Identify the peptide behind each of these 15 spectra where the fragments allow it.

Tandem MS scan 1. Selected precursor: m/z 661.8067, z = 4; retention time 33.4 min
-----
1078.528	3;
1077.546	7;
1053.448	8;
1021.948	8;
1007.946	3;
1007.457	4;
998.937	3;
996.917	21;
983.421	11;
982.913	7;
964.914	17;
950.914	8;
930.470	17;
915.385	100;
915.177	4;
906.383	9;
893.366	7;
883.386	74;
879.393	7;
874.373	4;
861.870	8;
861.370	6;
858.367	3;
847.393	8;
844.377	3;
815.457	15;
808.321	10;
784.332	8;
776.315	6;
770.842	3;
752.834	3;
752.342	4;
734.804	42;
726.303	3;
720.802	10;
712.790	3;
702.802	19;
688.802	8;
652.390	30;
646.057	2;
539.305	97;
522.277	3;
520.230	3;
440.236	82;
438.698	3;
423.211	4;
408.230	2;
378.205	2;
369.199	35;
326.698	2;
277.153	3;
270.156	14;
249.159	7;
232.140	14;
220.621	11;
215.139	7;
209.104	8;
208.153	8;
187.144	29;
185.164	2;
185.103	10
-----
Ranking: none found

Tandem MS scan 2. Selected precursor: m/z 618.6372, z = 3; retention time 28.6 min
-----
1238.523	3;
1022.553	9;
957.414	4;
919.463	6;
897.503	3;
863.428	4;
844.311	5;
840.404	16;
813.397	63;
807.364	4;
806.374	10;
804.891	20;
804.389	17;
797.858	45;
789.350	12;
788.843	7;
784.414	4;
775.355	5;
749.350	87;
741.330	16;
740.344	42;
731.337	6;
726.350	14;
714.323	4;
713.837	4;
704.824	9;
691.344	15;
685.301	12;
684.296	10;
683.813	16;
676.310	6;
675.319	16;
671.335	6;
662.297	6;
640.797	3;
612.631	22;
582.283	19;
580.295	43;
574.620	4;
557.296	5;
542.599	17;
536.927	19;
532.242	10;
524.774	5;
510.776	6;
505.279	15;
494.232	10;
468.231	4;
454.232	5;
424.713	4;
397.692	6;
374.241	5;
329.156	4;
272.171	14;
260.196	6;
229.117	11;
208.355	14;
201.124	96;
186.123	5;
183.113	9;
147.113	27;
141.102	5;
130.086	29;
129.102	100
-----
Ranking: no reliable match

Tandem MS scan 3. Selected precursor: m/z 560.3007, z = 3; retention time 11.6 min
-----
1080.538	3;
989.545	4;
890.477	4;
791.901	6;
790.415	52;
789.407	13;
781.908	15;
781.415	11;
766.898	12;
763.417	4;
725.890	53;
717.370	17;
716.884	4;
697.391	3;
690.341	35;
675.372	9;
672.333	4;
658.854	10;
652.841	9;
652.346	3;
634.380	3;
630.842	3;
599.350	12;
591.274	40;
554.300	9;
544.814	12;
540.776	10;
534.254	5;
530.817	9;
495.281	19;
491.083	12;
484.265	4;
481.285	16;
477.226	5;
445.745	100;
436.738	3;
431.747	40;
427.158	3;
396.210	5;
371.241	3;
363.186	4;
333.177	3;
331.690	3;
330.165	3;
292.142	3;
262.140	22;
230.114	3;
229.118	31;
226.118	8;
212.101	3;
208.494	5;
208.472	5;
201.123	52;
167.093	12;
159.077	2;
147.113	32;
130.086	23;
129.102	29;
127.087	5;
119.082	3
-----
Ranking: no reliable match

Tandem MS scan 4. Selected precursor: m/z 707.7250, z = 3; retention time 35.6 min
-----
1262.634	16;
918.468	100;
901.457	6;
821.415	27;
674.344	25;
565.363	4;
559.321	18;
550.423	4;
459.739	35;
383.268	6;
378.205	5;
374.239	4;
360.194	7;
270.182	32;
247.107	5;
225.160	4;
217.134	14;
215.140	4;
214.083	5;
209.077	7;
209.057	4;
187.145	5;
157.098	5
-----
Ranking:
- GVILYTLVSGSLPFDGQNLK (probable, 90%)
Order taken from the database: G1-V2, Y5-V8, S9-L12, G16-Q17, N18-K20
Peak annotations:
  374.239 y3
  559.321 y5
  674.344 y6
  821.415 y7
  918.468 y8
  459.739 y8(2+)
  1262.634 y12
  157.098 b2
  270.182 b3
  383.268 b4
  187.145 int(TL-28)
  215.140 int(TL)
  360.194 int(LYT-18)
  378.205 int(LYT)

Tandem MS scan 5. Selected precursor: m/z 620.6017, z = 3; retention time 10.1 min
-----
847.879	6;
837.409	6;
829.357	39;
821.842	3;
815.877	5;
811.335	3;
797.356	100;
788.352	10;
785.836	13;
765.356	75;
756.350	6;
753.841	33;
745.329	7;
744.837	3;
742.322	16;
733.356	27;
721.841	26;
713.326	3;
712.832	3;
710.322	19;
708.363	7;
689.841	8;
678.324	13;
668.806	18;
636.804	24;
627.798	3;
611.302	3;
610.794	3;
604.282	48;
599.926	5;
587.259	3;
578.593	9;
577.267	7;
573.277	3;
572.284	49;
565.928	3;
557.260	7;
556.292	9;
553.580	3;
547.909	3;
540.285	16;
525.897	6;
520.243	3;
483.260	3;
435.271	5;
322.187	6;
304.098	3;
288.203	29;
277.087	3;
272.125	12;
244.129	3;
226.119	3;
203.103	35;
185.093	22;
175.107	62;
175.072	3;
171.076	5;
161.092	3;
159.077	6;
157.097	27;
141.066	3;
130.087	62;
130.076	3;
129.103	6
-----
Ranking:
- TTSSM[+15.9949]EPNEM[+31.9898]MREIR (unlikely, 20%)
- TTSSM[+15.9949]EPNEMM[+31.9898]REIR (unlikely, 20%)
Localization is not certain.
Peak annotations (best match):
  288.203 y2
  604.282 y9(2+)
  668.806 y10(2+)
  742.322 y11(2+)
  785.836 y12(2+)
  829.357 y13(2+)
  203.103 b2
  710.322 y11-64(2+)
  753.841 y12-64(2+)
  797.356 y13-64(2+)
  185.093 b2-18
  272.125 b3-18
  175.107 a2

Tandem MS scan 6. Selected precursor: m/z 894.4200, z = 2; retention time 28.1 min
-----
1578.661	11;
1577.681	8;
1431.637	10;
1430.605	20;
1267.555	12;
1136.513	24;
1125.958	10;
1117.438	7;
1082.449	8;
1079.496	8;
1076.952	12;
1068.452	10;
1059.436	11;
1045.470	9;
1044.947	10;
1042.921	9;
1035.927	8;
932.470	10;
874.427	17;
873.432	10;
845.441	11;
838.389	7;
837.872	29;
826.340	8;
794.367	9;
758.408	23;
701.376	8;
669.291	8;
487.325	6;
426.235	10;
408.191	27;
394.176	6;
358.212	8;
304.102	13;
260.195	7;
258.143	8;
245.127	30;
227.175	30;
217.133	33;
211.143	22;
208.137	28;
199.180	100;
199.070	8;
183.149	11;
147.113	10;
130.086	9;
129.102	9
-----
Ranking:
- IPFYMSTDC[+57.0215]E[+57.0215]NLLK (unlikely, 35%)
- IPFYMSTD[+57.0215]C[+57.0215]ENLLK (unlikely, 35%)
Localization is not certain.
Peak annotations (best match):
  147.113 y1
  260.195 y2
  487.325 y4
  1136.513 y9
  1267.555 y10
  1430.605 y11
  1577.681 y12
  837.872 y13(2+)
  211.143 b2
  358.212 b3
  129.102 y1-18
  130.086 y1-17
  183.149 a2
  408.191 int(PFY)

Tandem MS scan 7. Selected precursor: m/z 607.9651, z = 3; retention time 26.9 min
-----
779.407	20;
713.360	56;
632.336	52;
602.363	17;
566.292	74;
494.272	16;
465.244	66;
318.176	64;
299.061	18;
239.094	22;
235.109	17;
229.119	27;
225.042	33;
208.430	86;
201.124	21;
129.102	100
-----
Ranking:
- KIADFGFSNEFTFGNK (probable, 90%)
Order taken from the database: K1-G6, S8-E10, G14-K16
Peak annotations:
  318.176 y3
  465.244 y4
  566.292 y5
  713.360 y6
  632.336 b6
  779.407 b7
  129.102 y1-18
  235.109 int(FS)

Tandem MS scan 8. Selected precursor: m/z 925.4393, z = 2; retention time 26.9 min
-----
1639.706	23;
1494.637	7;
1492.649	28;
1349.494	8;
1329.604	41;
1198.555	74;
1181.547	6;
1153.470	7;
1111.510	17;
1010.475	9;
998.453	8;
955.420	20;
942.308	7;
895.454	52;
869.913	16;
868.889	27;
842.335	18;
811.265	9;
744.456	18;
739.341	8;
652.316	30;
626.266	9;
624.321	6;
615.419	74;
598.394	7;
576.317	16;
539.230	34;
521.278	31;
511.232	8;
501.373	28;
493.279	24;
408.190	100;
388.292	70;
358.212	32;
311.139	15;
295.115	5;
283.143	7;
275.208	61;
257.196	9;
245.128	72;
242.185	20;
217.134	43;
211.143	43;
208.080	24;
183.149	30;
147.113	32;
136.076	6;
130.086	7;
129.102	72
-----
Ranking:
- IPFYMSTDC[+47.9847]ENLLKK (probable, 90%)
Order taken from the database: none
Peak annotations:
  147.113 y1
  275.208 y2
  388.292 y3
  501.373 y4
  615.419 y5
  744.456 y6
  895.454 y7
  1010.475 y8
  1111.510 y9
  1198.555 y10
  1329.604 y11
  1492.649 y12
  1639.706 y13
  868.889 y14(2+)
  211.143 b2
  358.212 b3
  521.278 b4
  652.316 b5
  739.341 b6
  955.420 b8
  1349.494 b11
  129.102 y1-18
  130.086 y1-17
  257.196 y2-18
  598.394 y5-17
  1181.547 y10-17
  183.149 a2
  493.279 a4
  624.321 a5
  217.134 int(PF-28)
  242.185 int(LK)
  245.128 int(PF)
  283.143 int(FY-28)
  311.139 int(FY)
  408.190 int(PFY)
  539.230 int(PFYM)
  626.266 int(PFYMS)
  136.076 imm Y

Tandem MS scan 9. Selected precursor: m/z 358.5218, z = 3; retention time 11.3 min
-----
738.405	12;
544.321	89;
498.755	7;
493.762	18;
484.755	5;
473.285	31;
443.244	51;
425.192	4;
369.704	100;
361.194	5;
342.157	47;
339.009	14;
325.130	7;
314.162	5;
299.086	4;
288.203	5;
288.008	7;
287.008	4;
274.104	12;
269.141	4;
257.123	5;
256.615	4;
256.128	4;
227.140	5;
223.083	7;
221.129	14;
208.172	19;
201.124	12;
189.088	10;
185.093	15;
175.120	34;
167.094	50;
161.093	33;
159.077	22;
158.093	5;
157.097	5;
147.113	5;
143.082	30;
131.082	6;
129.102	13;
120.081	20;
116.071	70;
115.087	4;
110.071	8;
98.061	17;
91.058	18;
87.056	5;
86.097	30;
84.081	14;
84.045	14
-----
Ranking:
- STFH[+57.0215]AGQLR (probable, 90%)
Order taken from the database: G6-Q7
Peak annotations:
  175.120 y1
  288.203 y2
  473.285 y4
  544.321 y5
  738.405 y6
  369.704 y6(2+)
  443.244 y7(2+)
  493.762 y8(2+)
  189.088 b2
  158.093 y1-17
  361.194 y6-17(2+)
  484.755 y8-18(2+)
  256.615 b4-18(2+)
  161.093 a2
  257.123 int(AGQ)
  314.162 int(FH[+57.0215]-28)
  342.157 int(FH[+57.0215])
  84.045 imm Q-17
  86.097 imm L/I
  110.071 imm H
  120.081 imm F

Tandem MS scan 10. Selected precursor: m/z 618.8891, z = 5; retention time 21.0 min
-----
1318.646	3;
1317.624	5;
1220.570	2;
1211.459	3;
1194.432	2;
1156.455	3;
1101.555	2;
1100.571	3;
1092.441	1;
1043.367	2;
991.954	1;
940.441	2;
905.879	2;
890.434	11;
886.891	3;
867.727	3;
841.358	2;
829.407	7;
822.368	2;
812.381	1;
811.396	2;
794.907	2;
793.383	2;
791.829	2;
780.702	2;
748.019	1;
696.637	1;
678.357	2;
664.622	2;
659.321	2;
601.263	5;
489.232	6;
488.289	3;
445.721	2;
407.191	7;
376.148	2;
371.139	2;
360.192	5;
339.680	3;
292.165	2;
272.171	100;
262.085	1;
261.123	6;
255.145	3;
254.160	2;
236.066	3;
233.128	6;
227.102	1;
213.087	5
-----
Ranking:
- W[+31.9898]M[+15.9949]NVGHEDDELKPYVEPLPDYKDPR (unlikely, 35%)
Peak annotations:
  272.171 y2
  678.357 y5
  339.680 y5(2+)
  793.383 y6
  890.434 y7
  445.721 y7(2+)
  1100.571 y9
  794.907 y13(2+)
  696.637 b17(3+)
  254.160 y2-18
  255.145 y2-17
  791.829 b13-17(2+)
  213.087 int(PD)
  227.102 int(EP)
  233.128 int(PY-28)
  261.123 int(PY)
  262.085 int(M[+15.9949]N)
  292.165 int(YK)
  360.192 int(PYV)
  376.148 int(PDY)
  407.191 int(DYK)
  488.289 int(KPYV)
  489.232 int(PYVE)

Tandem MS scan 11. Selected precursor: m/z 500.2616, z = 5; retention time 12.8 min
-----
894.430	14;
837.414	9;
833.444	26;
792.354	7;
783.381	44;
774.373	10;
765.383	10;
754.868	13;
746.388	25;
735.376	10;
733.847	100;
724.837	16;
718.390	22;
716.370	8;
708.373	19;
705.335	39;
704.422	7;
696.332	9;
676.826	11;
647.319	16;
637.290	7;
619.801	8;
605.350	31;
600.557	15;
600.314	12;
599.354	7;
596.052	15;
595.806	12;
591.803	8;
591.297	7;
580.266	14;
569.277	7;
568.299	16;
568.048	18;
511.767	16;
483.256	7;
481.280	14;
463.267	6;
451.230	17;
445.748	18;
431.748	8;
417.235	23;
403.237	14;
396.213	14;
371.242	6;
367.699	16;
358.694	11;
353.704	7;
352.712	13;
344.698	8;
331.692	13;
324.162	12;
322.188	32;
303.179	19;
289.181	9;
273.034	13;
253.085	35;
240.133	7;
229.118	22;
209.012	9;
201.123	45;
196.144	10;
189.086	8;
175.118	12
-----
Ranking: unidentified

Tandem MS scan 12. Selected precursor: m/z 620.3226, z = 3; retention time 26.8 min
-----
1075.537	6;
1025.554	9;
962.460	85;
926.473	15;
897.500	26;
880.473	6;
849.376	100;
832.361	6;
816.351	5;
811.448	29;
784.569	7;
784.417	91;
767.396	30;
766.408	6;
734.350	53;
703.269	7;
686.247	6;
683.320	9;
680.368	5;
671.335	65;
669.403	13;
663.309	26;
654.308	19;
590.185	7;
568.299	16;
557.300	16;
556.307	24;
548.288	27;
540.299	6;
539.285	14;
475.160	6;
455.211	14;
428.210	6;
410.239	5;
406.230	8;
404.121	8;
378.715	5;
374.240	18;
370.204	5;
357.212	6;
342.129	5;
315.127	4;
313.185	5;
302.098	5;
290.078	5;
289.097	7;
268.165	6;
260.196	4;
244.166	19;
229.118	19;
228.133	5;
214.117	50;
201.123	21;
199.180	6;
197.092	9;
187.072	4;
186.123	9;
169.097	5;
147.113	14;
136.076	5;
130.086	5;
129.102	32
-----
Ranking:
- DLKAENLLLDGD[+57.0215]MNIK (likely, 70%)
Peak annotations:
  147.113 y1
  260.196 y2
  374.240 y3
  734.350 y6
  849.376 y7
  962.460 y8
  1075.537 y9
  229.118 b2
  357.212 b3
  671.335 b6
  784.417 b7
  897.500 b8
  129.102 y1-18
  130.086 y1-17
  410.239 b4-18
  539.285 b5-18
  654.308 b6-17
  766.408 b7-18
  767.396 b7-17
  880.473 b8-17
  201.123 a2
  228.133 int(NL)
  315.127 int(AEN)
  428.210 int(AENL)
  475.160 int(GD[+57.0215]MN)

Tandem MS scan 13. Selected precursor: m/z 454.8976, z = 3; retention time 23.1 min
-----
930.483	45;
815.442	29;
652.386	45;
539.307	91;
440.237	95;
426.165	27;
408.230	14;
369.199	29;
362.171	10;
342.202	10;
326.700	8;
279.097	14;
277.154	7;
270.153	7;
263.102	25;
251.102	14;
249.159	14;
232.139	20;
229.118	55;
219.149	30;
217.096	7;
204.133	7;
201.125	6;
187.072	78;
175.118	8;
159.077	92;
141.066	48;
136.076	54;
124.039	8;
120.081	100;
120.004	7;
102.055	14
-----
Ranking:
- GEVFDYLVAHGR (confident, 99%)
Order taken from the database: G1-E2, V3-F4
Peak annotations:
  175.118 y1
  232.139 y2
  369.199 y3
  440.237 y4
  539.307 y5
  270.153 y5(2+)
  652.386 y6
  326.700 y6(2+)
  815.442 y7
  408.230 y7(2+)
  930.483 y8
  187.072 b2
  159.077 a2
  201.125 int(EV-28)
  229.118 int(EV)
  249.159 int(YL-28)
  251.102 int(DY-28)
  263.102 int(FD)
  277.154 int(YL)
  279.097 int(DY)
  362.171 int(VFD)
  426.165 int(FDY)
  102.055 imm E
  120.081 imm F
  136.076 imm Y

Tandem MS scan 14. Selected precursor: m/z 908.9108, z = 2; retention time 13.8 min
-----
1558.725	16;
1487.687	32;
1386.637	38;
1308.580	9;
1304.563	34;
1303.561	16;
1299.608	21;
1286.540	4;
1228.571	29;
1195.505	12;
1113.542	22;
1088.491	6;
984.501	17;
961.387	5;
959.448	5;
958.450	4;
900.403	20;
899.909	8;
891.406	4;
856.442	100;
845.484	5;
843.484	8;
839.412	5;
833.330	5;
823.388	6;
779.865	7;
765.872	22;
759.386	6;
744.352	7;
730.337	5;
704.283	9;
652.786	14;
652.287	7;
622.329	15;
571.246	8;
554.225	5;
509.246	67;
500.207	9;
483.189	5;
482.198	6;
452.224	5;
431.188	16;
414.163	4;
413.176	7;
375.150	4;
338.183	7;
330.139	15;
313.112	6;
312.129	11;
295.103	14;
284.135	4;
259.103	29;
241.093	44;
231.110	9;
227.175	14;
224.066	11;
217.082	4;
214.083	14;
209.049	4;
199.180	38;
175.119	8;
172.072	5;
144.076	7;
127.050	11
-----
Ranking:
- [+57.0215]-NSATSADEQPHIGNYR (probable, 90%)
Order taken from the database: none
Peak annotations:
  175.119 y1
  338.183 y2
  452.224 y3
  509.246 y4
  622.329 y5
  759.386 y6
  856.442 y7
  984.501 y8
  1113.542 y9
  1228.571 y10
  1299.608 y11
  1386.637 y12
  1487.687 y13
  744.352 y13(2+)
  1558.725 y14
  779.865 y14(2+)
  823.388 y15(2+)
  172.072 b1
  259.103 b2
  330.139 b3
  431.188 b4
  704.283 b7
  833.330 b8
  961.387 b9
  1195.505 b11
  1308.580 b12
  839.412 y7-17
  241.093 b2-18
  312.129 b3-18
  313.112 b3-17
  413.176 b4-18
  414.163 b4-17
  500.207 b5-18
  571.246 b6-18
  144.076 a1
  231.110 a2
  899.909 precursor-18(2+)
  900.403 precursor-17(2+)
  375.150 int(TSAD)

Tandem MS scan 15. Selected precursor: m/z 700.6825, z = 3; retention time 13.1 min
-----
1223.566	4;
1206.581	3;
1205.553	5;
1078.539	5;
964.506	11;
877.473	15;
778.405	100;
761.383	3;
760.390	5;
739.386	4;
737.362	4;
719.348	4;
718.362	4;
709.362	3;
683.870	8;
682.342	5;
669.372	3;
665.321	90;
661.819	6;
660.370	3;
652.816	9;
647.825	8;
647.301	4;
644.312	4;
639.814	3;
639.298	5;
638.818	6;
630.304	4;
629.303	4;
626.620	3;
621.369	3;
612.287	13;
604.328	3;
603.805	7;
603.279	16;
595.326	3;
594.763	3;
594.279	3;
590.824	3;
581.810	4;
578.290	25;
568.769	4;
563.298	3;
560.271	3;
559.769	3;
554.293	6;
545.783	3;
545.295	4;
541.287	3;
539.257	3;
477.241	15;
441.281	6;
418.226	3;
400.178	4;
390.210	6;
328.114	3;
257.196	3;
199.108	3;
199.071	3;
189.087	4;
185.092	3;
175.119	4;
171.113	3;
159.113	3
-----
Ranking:
- KKTT[+79.9663]PTPSTNSVLSTSTNR (likely, 65%)
- KKT[+79.9663]TPTPSTNSVLSTSTNR (unlikely, 25%)
Localization is not certain.
Peak annotations (best match):
  175.119 y1
  390.210 y3
  477.241 y4
  578.290 y5
  665.321 y6
  778.405 y7
  877.473 y8
  964.506 y9
  1078.539 y10
  682.342 y13(2+)
  257.196 b2
  539.257 b4
  737.362 b6
  568.769 b10(2+)
  1223.566 b11
  612.287 b11(2+)
  661.819 b12(2+)
  718.362 b13(2+)
  560.271 y5-18
  760.390 y7-18
  761.383 y7-17
  171.113 b3-17(2+)
  441.281 b4-98
  719.348 b6-18
  559.769 b10-18(2+)
  1205.553 b11-18
  563.298 b11-98(2+)
  603.279 b11-18(2+)
  652.816 b12-18(2+)
  669.372 b13-98(2+)
  709.362 b13-18(2+)
  185.092 int(PS)
  189.087 int(ST)
  199.108 int(PT)

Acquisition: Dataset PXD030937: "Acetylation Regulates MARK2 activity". Sample from Homo sapiens. The study tests whether the acetyltransferase CBP acetylates the tau kinase MARK2 and how this changes MARK2 phosphorylation. Catalytically inactive MARK2 (K82R) was expressed in 293A cells alone or together with wild-type CBP, immunopurified, gel-excised and mapped for acetylation and phosphorylation sites by LC-MS/MS. MARK2-KR immunoprecipitated from transfected 293A cells, SDS-PAGE, band excised, reduced, alkylated, in-gel trypsin digested, C18 desalted; Easy nLC 1200, PepMap C18 25 cm, 60 min gradient, Q Exactive HF DDA top15 HCD; Proteome Discoverer search with phospho and acetyl variable modifications. Proteins were subjected to digestion with trypsin. Fragmentation by HCD; spectra measured on Q Exactive HF.